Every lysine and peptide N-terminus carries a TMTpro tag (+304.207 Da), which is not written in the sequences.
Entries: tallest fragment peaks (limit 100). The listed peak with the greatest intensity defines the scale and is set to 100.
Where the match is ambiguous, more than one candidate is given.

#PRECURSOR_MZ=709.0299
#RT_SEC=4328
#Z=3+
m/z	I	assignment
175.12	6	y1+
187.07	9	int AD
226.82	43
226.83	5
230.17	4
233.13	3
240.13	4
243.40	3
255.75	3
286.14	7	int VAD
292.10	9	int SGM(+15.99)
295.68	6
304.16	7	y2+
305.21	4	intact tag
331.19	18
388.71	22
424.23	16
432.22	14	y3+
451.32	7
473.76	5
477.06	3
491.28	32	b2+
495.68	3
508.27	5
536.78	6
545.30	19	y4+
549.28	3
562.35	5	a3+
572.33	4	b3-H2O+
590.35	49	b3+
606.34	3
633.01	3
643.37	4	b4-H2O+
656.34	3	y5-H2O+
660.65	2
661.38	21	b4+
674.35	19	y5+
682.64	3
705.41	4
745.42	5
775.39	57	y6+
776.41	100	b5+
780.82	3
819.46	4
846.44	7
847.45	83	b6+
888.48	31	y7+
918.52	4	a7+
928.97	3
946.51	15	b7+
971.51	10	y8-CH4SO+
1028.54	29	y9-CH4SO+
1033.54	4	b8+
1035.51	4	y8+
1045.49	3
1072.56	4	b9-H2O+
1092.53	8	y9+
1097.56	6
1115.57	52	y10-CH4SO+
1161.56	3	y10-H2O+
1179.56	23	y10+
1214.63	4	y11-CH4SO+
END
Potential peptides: {"GEVADAVSGM(+15.99)LTELQER": "99%"}
Elemental formula: C82[13C]7H150N22[15N]2O33S; Calculated monoisotopic mass: 2124.0693 Da; Matched intensity: 76%; Bonds covered: 15 of 16; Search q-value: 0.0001; Neutral mass: 2124.068 Da; Residues whose order the peaks leave open: G1-E2

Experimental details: Protein digestion was performed with trypsin. The instrument was Orbitrap Fusion Lumos.